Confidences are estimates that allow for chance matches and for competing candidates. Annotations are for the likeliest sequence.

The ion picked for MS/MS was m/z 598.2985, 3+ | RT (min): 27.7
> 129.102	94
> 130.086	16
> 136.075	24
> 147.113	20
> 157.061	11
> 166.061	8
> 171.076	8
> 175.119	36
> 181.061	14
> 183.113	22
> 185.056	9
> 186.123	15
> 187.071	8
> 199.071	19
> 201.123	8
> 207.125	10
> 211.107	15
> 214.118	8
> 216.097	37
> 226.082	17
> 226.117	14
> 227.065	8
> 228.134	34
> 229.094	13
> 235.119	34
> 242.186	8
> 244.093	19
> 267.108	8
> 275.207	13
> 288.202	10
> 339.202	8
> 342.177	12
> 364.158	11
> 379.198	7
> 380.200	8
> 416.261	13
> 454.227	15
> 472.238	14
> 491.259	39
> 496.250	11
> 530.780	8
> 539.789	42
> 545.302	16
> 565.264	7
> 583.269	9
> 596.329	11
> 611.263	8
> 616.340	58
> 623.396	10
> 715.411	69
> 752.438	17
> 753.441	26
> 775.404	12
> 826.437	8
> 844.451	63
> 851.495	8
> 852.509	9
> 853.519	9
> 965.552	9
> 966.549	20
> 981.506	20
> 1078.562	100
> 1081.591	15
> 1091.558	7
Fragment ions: 175.119 y1 +R, 288.202 y2 +L, 416.261 y3 +Q, 545.302 y4 +E, 616.340 y5 +A, 715.411 y6 +V, 844.451 y7 +E, 981.506 y8 +H, 491.259 y8^2, 1078.562 y9 +P, 539.789 y9^2, 596.329 y10^2 +L, 775.404 y13^2 +DDK, 244.093 b2 +NE, 826.437 y7-H2O, 530.780 y9-H2O^2, 226.082 b2-H2O, 227.065 b2-NH3, 216.097 a2, 207.125 internal-PH-CO, 235.119 internal-PH, 242.186 internal-KL, 267.108 internal-HE, 364.158 internal-PHE, 472.238 internal-DDKL
Candidates:
  NEDDKLPHEVAEQLR	near certain
Chemical formula: C75H121N23O28; Calculated mass: 1791.8751 Da; Precursor error: -0.8 ppm; Explained intensity: 53%; Backbone bonds with an ion: 11 of 14; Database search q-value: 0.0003; Protein match: ARS-binding factor 1 (ABF1, P14164); Position in protein: 638-652; Species: Saccharomyces cerevisiae; Order taken from the database: N1-E2, D3-K5

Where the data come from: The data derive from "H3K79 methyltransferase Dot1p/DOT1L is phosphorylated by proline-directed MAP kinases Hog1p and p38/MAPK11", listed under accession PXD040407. Source species: Saccharomyces cerevisiae. Recorded for this sample: material: purified Dot1p protein (gel band). Proteolysis was carried out with trypsin. Spectra were acquired on Q Exactive HF.